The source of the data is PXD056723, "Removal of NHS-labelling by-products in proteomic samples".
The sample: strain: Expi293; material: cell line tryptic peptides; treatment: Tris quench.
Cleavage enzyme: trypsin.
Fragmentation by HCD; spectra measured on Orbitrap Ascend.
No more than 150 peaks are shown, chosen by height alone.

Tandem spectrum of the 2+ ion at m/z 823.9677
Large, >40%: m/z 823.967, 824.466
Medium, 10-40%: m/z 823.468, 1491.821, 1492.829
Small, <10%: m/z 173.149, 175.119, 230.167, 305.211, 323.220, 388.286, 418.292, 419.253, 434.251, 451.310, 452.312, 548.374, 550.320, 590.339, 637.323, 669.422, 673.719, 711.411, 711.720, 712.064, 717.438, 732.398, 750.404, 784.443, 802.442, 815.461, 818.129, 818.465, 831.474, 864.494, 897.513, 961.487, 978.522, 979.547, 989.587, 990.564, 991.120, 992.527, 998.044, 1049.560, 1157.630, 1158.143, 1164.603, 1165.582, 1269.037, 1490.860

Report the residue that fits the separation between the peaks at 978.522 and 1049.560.
Gap 71.038: alanine (A), residue mass 71.037.

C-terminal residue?
It is lysine (K).

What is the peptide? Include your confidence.
(+304.21)-NMSIIDAFK(+304.21), confident, 99%

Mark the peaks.
mz,ion
305.211,tag ion
419.253,b1
451.310,y1
452.312,y1 M+1
637.323,b3
669.422,y3
732.398,b4-H2O
750.404,b4
784.443,y4
815.461,precursor-NH3^2
823.967,precursor^2
824.466,precursor^2 M+1
897.513,y5
961.487,b6-NH3
978.522,b6
1049.560,b7

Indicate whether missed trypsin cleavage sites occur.
Count: 0.

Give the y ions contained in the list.
y1, y3, y4 and y5.